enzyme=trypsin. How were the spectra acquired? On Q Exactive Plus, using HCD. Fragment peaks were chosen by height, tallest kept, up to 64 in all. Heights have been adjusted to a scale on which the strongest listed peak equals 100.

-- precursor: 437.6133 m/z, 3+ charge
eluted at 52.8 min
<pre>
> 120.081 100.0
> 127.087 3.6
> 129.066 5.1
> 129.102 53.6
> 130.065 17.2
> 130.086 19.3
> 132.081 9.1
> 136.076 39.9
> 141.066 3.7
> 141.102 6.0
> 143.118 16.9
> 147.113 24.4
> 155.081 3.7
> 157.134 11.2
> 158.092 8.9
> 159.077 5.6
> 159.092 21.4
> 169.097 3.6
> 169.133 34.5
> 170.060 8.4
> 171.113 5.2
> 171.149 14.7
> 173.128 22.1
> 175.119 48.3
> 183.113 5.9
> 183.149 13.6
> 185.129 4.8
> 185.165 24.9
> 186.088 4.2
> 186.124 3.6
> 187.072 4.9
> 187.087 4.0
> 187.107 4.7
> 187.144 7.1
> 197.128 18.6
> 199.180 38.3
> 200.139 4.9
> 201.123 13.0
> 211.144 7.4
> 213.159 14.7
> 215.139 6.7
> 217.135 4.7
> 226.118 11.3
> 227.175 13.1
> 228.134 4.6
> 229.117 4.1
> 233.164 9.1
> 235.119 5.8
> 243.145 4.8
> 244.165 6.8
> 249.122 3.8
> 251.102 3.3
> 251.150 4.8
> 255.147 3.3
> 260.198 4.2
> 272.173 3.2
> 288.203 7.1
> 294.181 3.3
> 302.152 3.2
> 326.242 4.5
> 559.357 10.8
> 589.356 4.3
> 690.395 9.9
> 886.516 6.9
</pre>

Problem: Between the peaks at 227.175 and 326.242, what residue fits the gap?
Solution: The residue matching the gap of 99.067 is valine (V), residue mass 99.068.

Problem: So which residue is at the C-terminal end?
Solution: The residue is lysine (K).

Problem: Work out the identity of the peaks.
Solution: {"y1-H2O": 129.102, "y1-NH3": 130.086, "y1": 147.113, "a2": 199.180, "b2": 227.175, "b3": 326.242, "y5": 559.357, "y6": 690.395, "y8": 886.516}

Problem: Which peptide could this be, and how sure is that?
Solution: ILVVPVMGLNKK
Conf.: 99%

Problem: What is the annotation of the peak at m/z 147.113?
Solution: m/z 147.113 represents y1, namely the last residue (K), charge 1+.